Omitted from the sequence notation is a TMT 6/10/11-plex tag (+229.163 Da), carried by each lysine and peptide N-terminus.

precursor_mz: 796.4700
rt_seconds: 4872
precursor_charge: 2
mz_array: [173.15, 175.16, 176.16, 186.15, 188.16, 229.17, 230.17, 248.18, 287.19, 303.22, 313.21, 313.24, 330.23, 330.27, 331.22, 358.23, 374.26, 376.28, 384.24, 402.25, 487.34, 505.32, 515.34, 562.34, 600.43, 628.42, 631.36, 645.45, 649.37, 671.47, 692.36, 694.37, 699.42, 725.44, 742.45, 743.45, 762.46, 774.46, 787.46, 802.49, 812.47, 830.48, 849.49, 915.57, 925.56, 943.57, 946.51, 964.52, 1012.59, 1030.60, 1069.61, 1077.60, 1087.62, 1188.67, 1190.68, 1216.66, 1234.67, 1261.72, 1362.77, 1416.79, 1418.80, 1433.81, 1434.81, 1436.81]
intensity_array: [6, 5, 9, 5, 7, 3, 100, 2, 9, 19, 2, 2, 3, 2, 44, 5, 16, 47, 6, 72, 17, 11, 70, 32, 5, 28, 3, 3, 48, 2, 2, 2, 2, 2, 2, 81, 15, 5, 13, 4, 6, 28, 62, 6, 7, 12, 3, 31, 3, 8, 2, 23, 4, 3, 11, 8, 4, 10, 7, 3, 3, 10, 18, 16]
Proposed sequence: TALLDSLSGEK, secure
Mods: only the fixed ones
Formula: C64[13C]8H124N14[15N]2O23
Share of listed intensity explained: 86%
Bond coverage: 10 of 10
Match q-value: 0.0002
Precursor neutral mass: 1590.925 Da
Order not shown by the fragments: none
Identified fragments: intact tag (230.17) | b5 (743.45) | b2 (402.25) | b3 (515.34) | y6 (849.49) | y4 (649.37) | y1 (376.28) | b1 (331.22) | y3 (562.34) | y7 (964.52) | b6 (830.48) | b4 (628.42) | y8 (1077.60) | a1 (303.22) | a3 (487.34) | a2 (374.26) | y5 (762.46) | parent-H2O^2 (787.46) | b7 (943.57) | y2 (505.32) | y9 (1190.68) | y10 (1261.72) | b8 (1030.60) | b10 (1216.66) | b7-H2O (925.56) | b6-H2O (812.47) | a7 (915.57) | b2-H2O (384.24) | a4 (600.43) | a6 (802.49) | b9 (1087.62) | y10^2 (631.36) | b8-H2O (1012.59) | y7-H2O (946.51) | a10 (1188.67) | b5-H2O (725.44) | b9-H2O (1069.61)

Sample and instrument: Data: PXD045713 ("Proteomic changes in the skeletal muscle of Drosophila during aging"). Organism of origin: Drosophila melanogaster. Experimental condition: run type: fraction series; strain: w1118; material: thorax (skeletal muscle), male; mixed conditions: age 1 week and 8 weeks; fraction: 1. The proteins were cleaved with trypsin. Instrument: Orbitrap Fusion, HCD.